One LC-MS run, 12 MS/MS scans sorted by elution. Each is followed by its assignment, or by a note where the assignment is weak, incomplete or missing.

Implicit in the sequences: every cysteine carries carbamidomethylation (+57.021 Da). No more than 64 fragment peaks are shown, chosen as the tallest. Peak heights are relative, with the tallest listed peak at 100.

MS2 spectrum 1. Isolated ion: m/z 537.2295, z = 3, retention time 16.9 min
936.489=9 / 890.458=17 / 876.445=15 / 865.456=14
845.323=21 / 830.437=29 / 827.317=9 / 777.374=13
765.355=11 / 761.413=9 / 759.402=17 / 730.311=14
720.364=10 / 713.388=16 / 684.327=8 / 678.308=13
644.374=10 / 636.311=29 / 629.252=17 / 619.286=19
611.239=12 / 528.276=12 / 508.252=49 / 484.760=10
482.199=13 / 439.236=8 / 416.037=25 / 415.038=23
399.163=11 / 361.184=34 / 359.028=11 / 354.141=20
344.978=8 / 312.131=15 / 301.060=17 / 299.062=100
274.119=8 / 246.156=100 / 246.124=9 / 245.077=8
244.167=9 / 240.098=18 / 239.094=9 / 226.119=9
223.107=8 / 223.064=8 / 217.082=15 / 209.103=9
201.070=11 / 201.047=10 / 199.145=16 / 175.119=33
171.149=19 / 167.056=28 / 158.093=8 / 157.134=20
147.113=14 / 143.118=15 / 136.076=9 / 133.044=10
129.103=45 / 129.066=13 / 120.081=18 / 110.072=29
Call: unidentified
Observed mass: 1608.667 Da

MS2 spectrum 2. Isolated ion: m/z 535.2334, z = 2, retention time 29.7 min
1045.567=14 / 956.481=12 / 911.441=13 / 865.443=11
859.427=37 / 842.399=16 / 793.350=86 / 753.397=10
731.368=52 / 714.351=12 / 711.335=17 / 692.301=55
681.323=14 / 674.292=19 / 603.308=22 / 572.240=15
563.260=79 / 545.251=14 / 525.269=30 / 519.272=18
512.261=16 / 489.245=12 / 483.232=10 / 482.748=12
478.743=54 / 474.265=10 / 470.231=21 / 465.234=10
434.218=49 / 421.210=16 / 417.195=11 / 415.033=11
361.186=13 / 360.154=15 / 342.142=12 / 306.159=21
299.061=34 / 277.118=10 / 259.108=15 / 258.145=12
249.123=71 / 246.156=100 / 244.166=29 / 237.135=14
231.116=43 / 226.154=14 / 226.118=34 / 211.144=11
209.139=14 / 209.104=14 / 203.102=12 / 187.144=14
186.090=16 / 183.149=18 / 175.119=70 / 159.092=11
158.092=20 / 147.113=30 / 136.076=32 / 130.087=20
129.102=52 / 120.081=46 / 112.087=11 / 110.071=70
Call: EFTEEQMR (98%)
Chemical formula: C44H68N12O17S | Share of listed intensity explained: 35% | Protein match: Calponin-homology (CH) domain-containing protein (GEV33_013772, A0A8J6L2B6) | Observed mass: 1068.452 Da
Peak annotations: 175.119 is y1, 306.159 is y2, 434.218 is y3, 563.260 is y4, 692.301 is y5, 793.350 is y6, 277.118 is b2, 158.092 is y1-17, 417.195 is y3-17, 545.251 is y4-18, 674.292 is y5-18, 259.108 is b2-18, 360.154 is b3-18, 249.123 is a2, 112.087 is imm. R-17, 120.081 is imm. F

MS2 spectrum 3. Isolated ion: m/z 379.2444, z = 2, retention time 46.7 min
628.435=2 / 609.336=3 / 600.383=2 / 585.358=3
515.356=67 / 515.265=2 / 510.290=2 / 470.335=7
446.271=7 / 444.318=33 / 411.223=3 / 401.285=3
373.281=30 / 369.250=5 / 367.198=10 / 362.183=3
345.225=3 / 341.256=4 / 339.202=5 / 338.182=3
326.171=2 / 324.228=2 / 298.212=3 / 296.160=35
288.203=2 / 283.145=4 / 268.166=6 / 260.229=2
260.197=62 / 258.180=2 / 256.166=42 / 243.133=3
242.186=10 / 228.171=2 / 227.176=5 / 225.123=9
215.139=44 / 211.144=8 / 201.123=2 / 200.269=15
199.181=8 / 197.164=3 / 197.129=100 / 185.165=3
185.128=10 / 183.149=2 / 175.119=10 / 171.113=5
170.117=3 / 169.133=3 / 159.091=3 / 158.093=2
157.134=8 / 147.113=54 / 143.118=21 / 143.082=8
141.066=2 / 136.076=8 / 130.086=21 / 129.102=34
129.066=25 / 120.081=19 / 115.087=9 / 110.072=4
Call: ELAALLK (90%)
Chemical formula: C35H64N8O10 | Share of listed intensity explained: 63% | Observed mass: 756.474 Da
Peak annotations: 147.113 is y1, 260.197 is y2, 373.281 is y3, 444.318 is y4, 515.356 is y5, 258.180 is y5^2, 628.435 is y6, 243.133 is b2, 129.102 is y1-18, 130.086 is y1-17, 242.186 is y2-18, 225.123 is b2-18, 296.160 is b3-18, 367.198 is b4-18, 215.139 is a2, 115.087 is internal-AA-28, 143.082 is internal-AA, 157.134 is internal-LA-28, 185.128 is internal-LA, 199.181 is internal-LL-28, 227.176 is internal-LL, 256.166 is internal-LAA, 298.212 is internal-ALL, 369.250 is internal-LAAL

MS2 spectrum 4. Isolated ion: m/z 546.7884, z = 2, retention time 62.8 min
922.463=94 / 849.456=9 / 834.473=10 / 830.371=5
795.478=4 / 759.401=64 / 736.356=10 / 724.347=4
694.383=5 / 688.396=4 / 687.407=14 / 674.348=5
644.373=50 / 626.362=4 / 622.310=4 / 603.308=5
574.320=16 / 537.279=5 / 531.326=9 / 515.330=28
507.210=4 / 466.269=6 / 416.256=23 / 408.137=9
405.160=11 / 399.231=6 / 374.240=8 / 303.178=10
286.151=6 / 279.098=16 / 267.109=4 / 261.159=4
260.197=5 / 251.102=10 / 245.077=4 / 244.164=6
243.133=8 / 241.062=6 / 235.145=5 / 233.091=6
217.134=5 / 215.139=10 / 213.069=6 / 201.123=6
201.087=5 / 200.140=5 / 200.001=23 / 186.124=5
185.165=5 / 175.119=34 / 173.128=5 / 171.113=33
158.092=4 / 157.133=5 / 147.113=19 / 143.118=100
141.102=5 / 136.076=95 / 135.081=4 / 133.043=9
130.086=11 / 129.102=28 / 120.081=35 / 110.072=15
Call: AVYDEVLQR (99%)
Chemical formula: C48H77N13O16 | Share of listed intensity explained: 59% | Observed mass: 1091.562 Da
Peak annotations: 175.119 is y1, 303.178 is y2, 515.330 is y4, 644.373 is y5, 759.401 is y6, 922.463 is y7, 171.113 is b2, 158.092 is y1-17, 286.151 is y2-17, 399.231 is y3-17, 626.362 is y5-18, 143.118 is a2, 245.077 is internal-DE, 251.102 is internal-YD-28, 279.098 is internal-YD, 408.137 is internal-YDE, 507.210 is internal-VYDE, 136.076 is imm. Y

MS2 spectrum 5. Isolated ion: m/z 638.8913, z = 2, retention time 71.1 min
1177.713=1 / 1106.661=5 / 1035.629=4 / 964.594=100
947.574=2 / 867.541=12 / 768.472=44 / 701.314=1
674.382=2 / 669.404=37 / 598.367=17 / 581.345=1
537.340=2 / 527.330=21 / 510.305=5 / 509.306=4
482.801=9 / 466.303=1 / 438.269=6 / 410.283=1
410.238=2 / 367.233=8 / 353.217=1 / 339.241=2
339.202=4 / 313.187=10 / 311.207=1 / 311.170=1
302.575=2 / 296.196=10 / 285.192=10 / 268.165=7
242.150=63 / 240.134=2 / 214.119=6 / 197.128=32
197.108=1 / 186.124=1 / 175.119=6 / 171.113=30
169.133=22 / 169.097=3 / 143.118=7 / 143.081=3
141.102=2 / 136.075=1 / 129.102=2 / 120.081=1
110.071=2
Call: VAAAPVVAAPALAR (99%)
Chemical formula: C58H101N17O15 | Share of listed intensity explained: 96% | Protein match: Uncharacterized protein (GEV33_006682, A0A8J6HK45) | Observed mass: 1275.768 Da
Peak annotations: 175.119 is y1, 527.330 is y5, 598.367 is y6, 669.404 is y7, 768.472 is y8, 867.541 is y9, 964.594 is y10, 482.801 is y10^2, 1035.629 is y11, 1106.661 is y12, 1177.713 is y13, 171.113 is b2, 242.150 is b3, 313.187 is b4, 410.238 is b5, 509.306 is b6, 510.305 is y5-17, 581.345 is y6-17, 947.574 is y10-17, 143.118 is a2, 285.192 is a4, 141.102 is internal-AP-28, 143.081 is internal-AA, 169.097 is internal-AP, 169.133 is internal-PV-28, 197.128 is internal-PV, 214.119 is internal-AAA, 240.134 is internal-AAP, 268.165 is internal-APV, 296.196 is internal-PVV, 311.170 is internal-AAAP, 339.202 is internal-AAPV, 353.217 is internal-APAL, 367.233 is internal-APVV, 438.269 is internal-PVVAA

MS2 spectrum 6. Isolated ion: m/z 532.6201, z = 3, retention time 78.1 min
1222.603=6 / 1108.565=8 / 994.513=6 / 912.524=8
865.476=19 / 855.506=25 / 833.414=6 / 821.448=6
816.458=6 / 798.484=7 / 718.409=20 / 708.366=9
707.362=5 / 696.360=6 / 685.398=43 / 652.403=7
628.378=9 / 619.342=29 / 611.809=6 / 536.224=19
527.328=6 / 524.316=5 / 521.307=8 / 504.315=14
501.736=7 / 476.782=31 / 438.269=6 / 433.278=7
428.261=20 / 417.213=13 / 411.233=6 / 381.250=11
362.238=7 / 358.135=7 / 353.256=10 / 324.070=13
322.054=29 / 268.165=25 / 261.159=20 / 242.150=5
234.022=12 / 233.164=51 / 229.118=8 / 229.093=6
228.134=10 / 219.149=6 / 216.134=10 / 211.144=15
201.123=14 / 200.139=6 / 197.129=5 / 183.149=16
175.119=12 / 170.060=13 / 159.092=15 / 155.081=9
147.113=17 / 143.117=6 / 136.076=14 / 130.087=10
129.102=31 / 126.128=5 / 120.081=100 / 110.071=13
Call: unknown
Observed mass: 1594.838 Da

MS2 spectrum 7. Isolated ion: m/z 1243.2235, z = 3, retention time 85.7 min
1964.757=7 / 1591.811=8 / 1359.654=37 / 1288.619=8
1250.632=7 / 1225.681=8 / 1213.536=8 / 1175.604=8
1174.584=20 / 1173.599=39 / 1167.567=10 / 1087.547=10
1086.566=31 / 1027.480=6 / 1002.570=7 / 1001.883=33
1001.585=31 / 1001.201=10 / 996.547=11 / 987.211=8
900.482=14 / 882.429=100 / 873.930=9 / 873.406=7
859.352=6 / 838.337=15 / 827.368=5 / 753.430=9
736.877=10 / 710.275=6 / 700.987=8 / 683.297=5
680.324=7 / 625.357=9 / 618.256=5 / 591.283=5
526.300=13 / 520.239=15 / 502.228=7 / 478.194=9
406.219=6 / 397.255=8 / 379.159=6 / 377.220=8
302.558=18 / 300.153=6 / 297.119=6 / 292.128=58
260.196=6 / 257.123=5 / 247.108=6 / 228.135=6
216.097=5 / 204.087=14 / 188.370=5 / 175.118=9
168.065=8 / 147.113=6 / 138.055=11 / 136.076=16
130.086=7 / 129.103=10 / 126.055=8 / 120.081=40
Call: unknown
Observed mass: 3726.649 Da

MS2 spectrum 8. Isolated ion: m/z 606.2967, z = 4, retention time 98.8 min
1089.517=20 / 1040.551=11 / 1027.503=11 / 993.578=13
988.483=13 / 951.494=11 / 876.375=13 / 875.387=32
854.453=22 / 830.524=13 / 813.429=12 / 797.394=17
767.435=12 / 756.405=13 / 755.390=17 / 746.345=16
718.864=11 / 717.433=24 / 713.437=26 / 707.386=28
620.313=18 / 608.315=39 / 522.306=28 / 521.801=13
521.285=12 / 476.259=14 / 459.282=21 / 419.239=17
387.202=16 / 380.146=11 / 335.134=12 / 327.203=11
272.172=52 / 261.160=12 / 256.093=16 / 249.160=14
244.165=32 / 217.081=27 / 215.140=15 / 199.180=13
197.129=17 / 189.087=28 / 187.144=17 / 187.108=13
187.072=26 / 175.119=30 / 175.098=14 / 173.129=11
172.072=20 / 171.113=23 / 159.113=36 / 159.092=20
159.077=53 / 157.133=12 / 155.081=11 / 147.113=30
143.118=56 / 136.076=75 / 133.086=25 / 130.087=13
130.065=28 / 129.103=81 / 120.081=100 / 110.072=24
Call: unidentified
Observed mass: 2421.158 Da

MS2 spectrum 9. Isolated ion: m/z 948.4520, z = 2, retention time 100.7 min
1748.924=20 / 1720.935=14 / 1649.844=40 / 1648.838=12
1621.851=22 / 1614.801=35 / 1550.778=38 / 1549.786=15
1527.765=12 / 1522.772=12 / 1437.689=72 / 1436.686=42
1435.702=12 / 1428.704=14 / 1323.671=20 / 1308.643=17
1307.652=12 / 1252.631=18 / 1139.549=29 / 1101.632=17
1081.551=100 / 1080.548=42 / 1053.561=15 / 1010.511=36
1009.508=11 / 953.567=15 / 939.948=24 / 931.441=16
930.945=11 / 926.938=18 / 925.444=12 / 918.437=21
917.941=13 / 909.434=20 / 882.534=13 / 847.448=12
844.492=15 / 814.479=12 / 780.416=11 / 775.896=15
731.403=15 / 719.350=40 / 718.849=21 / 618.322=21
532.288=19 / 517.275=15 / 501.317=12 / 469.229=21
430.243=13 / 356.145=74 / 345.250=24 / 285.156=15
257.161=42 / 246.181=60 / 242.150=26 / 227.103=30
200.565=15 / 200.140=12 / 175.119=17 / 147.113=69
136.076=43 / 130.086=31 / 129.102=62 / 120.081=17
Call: GGSNQEAIETEYEDLLK (90%)
Chemical formula: C80H126N20O33 | Share of listed intensity explained: 20% | Observed mass: 1894.889 Da
Peak annotations: 147.113 is y1, 780.416 is y6, 1010.511 is y8, 1139.549 is y9, 1252.631 is y10, 1323.671 is y11, 129.102 is y1-18, 130.086 is y1-17, 136.076 is imm. Y
Likely co-fragmented peptide: LRFDVSQYAPEEIVVK (2+, m/z 947.01): 246.181 is y2, 345.250 is y3, 532.288 is b4, 1009.508 is b8, 1080.548 is b9

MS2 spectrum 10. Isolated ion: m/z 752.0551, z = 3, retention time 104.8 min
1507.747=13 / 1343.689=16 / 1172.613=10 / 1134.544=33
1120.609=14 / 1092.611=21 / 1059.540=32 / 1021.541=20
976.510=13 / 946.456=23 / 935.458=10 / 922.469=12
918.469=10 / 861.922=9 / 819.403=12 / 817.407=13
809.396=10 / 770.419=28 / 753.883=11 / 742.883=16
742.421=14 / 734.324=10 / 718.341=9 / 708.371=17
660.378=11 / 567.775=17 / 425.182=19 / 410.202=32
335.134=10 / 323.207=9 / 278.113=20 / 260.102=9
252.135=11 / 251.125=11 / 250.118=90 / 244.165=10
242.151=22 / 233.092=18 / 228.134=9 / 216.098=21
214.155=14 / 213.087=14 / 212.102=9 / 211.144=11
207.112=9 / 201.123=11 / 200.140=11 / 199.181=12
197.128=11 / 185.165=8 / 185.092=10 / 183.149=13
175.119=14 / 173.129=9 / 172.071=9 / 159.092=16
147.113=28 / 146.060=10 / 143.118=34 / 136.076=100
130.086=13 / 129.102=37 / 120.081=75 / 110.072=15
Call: TRPAGLSSPPGVPDFDWEVVK (90%)
Chemical formula: C103H156N26O31 | Share of listed intensity explained: 35% | Protein match: Uncharacterized protein (GEV33_004641, A0A8J6HP12) | Observed mass: 2253.143 Da
Peak annotations: 147.113 is y1, 173.129 is y3^2, 660.378 is y5, 922.469 is y7, 1134.544 is y9, 567.775 is y9^2, 742.883 is y13^2, 770.419 is b8, 1021.541 is b11, 1120.609 is b12, 129.102 is y1-18, 130.086 is y1-17, 946.456 is b18-18^2, 742.421 is a8, 1092.611 is a12, 242.151 is internal-AGL, 252.135 is internal-PPG, 120.081 is imm. F, 159.092 is imm. W

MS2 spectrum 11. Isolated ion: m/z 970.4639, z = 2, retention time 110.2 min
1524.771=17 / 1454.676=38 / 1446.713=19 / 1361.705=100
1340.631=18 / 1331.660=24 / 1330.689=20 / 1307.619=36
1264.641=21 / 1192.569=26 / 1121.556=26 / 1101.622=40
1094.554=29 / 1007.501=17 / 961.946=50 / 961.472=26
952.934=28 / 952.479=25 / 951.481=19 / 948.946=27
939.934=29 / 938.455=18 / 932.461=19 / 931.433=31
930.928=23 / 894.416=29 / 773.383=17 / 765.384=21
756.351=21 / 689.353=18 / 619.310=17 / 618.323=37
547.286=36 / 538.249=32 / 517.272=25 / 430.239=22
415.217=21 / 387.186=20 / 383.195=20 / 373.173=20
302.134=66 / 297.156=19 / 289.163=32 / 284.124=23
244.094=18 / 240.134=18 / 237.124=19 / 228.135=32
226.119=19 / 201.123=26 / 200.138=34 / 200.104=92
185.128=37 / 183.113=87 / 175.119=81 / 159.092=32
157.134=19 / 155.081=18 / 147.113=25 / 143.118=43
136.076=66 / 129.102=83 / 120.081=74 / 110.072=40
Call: LASDVFDANLENIDFEK (99%)
Chemical formula: C86H130N20O31 | Share of listed intensity explained: 32% | Protein match: Serpin domain-containing protein (GEV33_013656, A0A8J6H853) | Observed mass: 1938.913 Da
Peak annotations: 147.113 is y1, 538.249 is y4, 765.384 is y6, 894.416 is y7, 1007.501 is y8, 1121.556 is y9, 1192.569 is y10, 1307.619 is y11, 1454.676 is y12, 185.128 is b2, 387.186 is b4, 129.102 is y1-18, 157.134 is a2, 961.472 is p-18^2, 961.946 is p-17^2, 284.124 is internal-SDV-18, 302.134 is internal-SDV, 373.173 is internal-ASDV, 120.081 is imm. F

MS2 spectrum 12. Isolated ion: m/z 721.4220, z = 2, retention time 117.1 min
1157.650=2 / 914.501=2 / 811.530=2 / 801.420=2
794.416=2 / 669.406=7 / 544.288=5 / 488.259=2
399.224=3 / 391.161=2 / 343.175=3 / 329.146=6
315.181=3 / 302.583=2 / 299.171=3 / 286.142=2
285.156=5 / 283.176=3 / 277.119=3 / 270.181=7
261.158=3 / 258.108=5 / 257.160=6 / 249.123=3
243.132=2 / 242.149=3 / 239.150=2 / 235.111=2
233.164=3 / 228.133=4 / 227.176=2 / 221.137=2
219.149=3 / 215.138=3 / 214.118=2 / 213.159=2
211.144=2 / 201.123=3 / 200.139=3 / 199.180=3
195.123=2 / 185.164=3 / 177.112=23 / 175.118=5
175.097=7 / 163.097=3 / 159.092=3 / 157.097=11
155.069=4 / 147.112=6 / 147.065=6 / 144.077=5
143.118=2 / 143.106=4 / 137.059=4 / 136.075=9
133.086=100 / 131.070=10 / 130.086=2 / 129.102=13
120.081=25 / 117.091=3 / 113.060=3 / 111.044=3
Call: unidentified
Observed mass: 1440.829 Da

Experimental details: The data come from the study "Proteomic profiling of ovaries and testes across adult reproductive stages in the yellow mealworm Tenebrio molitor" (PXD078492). Sample source (organism): Tenebrio molitor. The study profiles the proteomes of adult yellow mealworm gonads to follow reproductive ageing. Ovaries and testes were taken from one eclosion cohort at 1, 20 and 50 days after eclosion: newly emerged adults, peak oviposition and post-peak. Recorded for this sample: material: ovary; time: 1 days post-eclosion. Proteins were proteolysed with trypsin. Fragment spectra were generated by HCD and measured on Q Exactive HF.